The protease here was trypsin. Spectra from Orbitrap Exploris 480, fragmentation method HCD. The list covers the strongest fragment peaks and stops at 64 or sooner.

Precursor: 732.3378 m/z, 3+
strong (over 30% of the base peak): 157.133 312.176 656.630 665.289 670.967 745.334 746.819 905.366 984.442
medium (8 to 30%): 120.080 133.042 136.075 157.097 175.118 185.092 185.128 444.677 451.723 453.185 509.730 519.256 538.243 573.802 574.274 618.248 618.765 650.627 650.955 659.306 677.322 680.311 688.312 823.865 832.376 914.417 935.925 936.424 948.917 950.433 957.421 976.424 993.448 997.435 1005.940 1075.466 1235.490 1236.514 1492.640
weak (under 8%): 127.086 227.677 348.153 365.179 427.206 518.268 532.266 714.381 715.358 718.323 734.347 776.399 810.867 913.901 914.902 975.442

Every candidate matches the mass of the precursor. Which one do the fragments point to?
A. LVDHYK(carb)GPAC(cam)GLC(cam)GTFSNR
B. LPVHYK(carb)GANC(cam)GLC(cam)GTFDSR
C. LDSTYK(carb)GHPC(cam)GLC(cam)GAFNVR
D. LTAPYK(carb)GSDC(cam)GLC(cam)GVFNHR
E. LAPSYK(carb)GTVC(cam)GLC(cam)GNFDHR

LAPSYK(carb)GTVC(cam)GLC(cam)GNFDHR (E).

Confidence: highly likely, 90%
Assigned peaks:
120.08: F immonium
133.04: C(cam) immonium
136.08: Y immonium
157.10: PS-CO internal
157.13: a2
175.12: y1
185.09: PS internal
185.13: b2
312.18: y2
348.15: PSY internal
427.21: y3
444.68: y7-NH3++
453.19: y7++
509.73: y8++
519.26: PSYK(carb) internal
532.27: b5
538.24: y9++
574.27: y4
618.25: y10++
670.97: y17+++
677.32: PSYK(carb)GT internal
688.31: y5
718.32: y12++
745.33: y6
746.82: y13++
823.87: y14-NH3++
832.38: y14++
905.37: y7
913.90: y15++
948.92: y16-NH3++
957.42: y16++
997.44: y17-NH3++
1005.94: y17++
1075.47: y9
1235.49: y10
1492.64: y13